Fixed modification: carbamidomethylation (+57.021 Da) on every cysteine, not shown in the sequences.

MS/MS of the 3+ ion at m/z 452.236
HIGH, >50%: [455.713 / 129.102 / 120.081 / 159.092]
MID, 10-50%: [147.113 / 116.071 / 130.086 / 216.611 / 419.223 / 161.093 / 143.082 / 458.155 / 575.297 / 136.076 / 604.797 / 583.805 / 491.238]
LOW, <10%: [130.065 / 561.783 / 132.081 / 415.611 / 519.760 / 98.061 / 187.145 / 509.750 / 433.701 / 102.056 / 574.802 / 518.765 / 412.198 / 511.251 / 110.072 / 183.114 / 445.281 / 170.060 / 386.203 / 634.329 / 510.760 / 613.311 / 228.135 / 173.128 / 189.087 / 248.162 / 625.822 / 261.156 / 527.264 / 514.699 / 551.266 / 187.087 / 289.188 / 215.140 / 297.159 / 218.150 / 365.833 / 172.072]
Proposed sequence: STITIGLADALNK and a calcium ion in place of two protons (+37.947 Da), position not fixed by the fragments [good]
Protein match: Formate--tetrahydrofolate ligase (fhs, Q59925)
Position in protein: 72-84
Species: Streptococcus mutans
Annotation:
- y1-H2O+, 129.102
- y1+, 147.113
- y1-NH3+, 130.086
- a2+, 161.093
- y11-NH3++, 575.297
- y11++, 583.805
- y11-H2O++, 574.802
- y4+, 445.281
- y12++, 634.329
- b2+, 189.087
- y12-NH3++, 625.822
- y2+, 261.156
- y10++, 527.264

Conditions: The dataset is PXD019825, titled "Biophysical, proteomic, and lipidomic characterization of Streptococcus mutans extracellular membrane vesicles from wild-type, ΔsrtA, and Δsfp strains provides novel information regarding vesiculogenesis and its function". Species of origin: Streptococcus mutans serotype C. Conditions of this sample: material: cytoplasmic membrane; medium: Terleckyj defined medium; genotype: srtA deletion. Digestion protease: trypsin. MS used: Q Exactive HF.